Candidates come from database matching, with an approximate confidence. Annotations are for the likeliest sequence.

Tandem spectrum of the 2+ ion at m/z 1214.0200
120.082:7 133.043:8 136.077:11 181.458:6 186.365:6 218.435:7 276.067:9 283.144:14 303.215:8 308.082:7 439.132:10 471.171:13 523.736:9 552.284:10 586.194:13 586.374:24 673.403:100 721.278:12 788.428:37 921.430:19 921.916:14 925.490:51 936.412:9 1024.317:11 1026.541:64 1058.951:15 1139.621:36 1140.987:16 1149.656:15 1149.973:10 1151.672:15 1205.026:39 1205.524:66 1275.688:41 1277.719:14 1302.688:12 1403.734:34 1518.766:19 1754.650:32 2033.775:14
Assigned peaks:
303.215  y2 +RK
586.374  y5 +PSV
673.403  y6 +S
788.428  y7 +D
925.490  y8 +H
1026.541  y9 +T
1139.621  y10 +L
1302.688  y11 +Y
1403.734  y12 +T
1518.766  y13 +D
921.430  y15^2 +YC[+57.0215]
1058.951  y17^2 +C[+57.0215]D
471.171  b3 +FYC[+57.0215]
586.194  b4 +D
1024.317  b7 +YC[+57.0215]D
1754.650  b13
1140.987  b18^2
283.144  a2
1205.026  parent-18^2
1205.524  parent-17^2
276.067  int C[+57.0215]D
439.132  int YC[+57.0215]D
120.082  immonium F
133.043  immonium C(cam)
136.077  immonium Y
First choice: FYC[+57.0215]DYC[+57.0215]DTYLTHDSPSVRK (0.99)
Elemental formula: C106H151N27O35S2
Theoretical neutral mass: 2426.0307 Da
Error: -2.2 ppm
Organism: Homo sapiens
Residues whose order the peaks leave open: F1-Y2, Y5-C6, P15-V17

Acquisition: Organism of origin: Homo sapiens. Conditions of this sample: strain: HEK293T; material: cells; method: Q Exactive, data-dependent MS/MS. Digestion enzyme: trypsin. The fragments were produced by HCD.